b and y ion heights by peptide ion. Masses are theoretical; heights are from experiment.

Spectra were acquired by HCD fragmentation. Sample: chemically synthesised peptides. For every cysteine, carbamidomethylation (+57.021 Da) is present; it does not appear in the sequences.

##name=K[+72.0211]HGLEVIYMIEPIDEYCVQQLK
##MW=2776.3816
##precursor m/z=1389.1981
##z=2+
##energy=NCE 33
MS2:
m/z: 1482.766 | I: 14 "b12";
m/z: 1385.713 | I: 183 "b11";
m/z: 1256.671 | I: 181 "b10";
m/z: 1143.587 | I: 258 "b9";
m/z: 1012.546 | I: 309 "b8";
m/z: 849.483 | I: 485 "b7";
m/z: 775.413 | I: 59 "y6";
m/z: 736.399 | I: 634 "b6";
m/z: 637.330 | I: 493 "b5";
m/z: 615.382 | I: 108 "y5";
m/z: 516.314 | I: 145 "y4";
m/z: 508.288 | I: 219 "b4";
m/z: 395.204 | I: 319 "b3";
m/z: 388.255 | I: 64 "y3";
m/z: 338.182 | I: 999 "b2";
m/z: 260.197 | I: 45 "y2";
m/z: 147.113 | I: 32 "y1"
END

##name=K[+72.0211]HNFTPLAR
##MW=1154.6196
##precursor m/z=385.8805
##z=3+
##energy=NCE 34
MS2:
m/z: 700.341 | I: 8 "b5";
m/z: 599.294 | I: 98 "b4";
m/z: 557.341 | I: 14 "y5";
m/z: 456.293 | I: 999 "y4";
m/z: 452.225 | I: 363 "b3";
m/z: 359.240 | I: 257 "y3";
m/z: 350.674 | I: 22 "b5++";
m/z: 338.182 | I: 581 "b2";
m/z: 300.150 | I: 15 "b4++";
m/z: 246.156 | I: 154 "y2";
m/z: 228.650 | I: 121 "y4++";
m/z: 226.616 | I: 25 "b3++";
m/z: 175.119 | I: 825 "y1"
END

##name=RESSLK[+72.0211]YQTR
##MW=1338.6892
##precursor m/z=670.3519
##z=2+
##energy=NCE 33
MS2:
m/z: 1183.595 | I: 999 "y9";
m/z: 1165.585 | I: 403 "b9";
m/z: 1064.537 | I: 531 "b8";
m/z: 1054.553 | I: 673 "y8";
m/z: 967.521 | I: 233 "y7";
m/z: 936.479 | I: 672 "b7";
m/z: 880.489 | I: 153 "y6";
m/z: 773.415 | I: 983 "b6";
m/z: 767.405 | I: 223 "y5";
m/z: 583.296 | I: 51 "b9++";
m/z: 573.299 | I: 143 "b5";
m/z: 567.289 | I: 223 "y4";
m/z: 468.743 | I: 54 "b7++";
m/z: 460.215 | I: 62 "b4";
m/z: 404.225 | I: 73 "y3";
m/z: 387.211 | I: 152 "b6++";
m/z: 373.183 | I: 52 "b3";
m/z: 286.151 | I: 181 "b2";
m/z: 276.167 | I: 172 "y2";
m/z: 175.119 | I: 953 "y1"
END

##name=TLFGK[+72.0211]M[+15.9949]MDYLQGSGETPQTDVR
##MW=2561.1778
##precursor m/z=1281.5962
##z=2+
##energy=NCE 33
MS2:
m/z: 1665.771 | I: 268 "y15";
m/z: 1550.745 | I: 260 "y14";
m/z: 1387.681 | I: 425 "y13";
m/z: 1274.597 | I: 505 "y12";
m/z: 1146.539 | I: 999 "y11";
m/z: 1089.517 | I: 272 "y10";
m/z: 1002.485 | I: 350 "y9";
m/z: 945.464 | I: 118 "y8";
m/z: 816.421 | I: 350 "y7";
m/z: 715.373 | I: 922 "y6";
m/z: 274.187 | I: 885 "y2";
m/z: 215.139 | I: 225 "b2";
m/z: 175.119 | I: 294 "y1"
END

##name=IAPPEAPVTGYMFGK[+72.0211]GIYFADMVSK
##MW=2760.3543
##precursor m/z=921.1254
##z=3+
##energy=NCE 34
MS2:
m/z: 1387.693 | I: 310 "y12";
m/z: 1264.616 | I: 474 "b23++";
m/z: 1130.555 | I: 861 "y10";
m/z: 1073.534 | I: 191 "y9";
m/z: 1043.505 | I: 377 "y18++";
m/z: 960.450 | I: 999 "y8";
m/z: 933.504 | I: 200 "b10";
m/z: 797.386 | I: 585 "y7";
m/z: 650.318 | I: 577 "y6";
m/z: 579.281 | I: 250 "y5";
m/z: 464.254 | I: 376 "y4";
m/z: 333.213 | I: 239 "y3";
m/z: 282.181 | I: 162 "b3";
m/z: 234.145 | I: 658 "y2";
m/z: 185.128 | I: 295 "b2";
m/z: 147.113 | I: 564 "y1"
END